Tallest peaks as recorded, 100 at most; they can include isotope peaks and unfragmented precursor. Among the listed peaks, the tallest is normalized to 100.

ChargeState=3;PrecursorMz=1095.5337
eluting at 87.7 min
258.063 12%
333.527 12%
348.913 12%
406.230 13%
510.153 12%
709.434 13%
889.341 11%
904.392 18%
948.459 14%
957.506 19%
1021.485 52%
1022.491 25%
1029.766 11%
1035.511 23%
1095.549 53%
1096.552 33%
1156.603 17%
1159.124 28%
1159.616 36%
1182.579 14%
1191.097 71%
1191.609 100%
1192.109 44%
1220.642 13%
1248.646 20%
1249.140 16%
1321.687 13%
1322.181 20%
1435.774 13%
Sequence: VNNEDAFNPTISSSTSSVTIAKPM(ox)LEETASK (confidence 0.60)
Observed mass: 3283.579 Da
Annotated peaks:
| m/z | ion |
|---|---|
| 406.230 | y4 |
| 1021.485 | y9 |
| 1220.642 | y11 |
| 1035.511 | y20(2+) |
| 1191.097 | y23(2+) |
| 1321.687 | y25(2+) |
| 904.392 | b8 |
| 1182.579 | y23-17(2+) |
| 1022.491 | y9 13C |
| 1322.181 | y25(2+) 13C |

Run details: The sample was taken from Mus musculus. Protein cleavage by trypsin. Which instrument and fragmentation? Orbitrap Exploris 480 and HCD.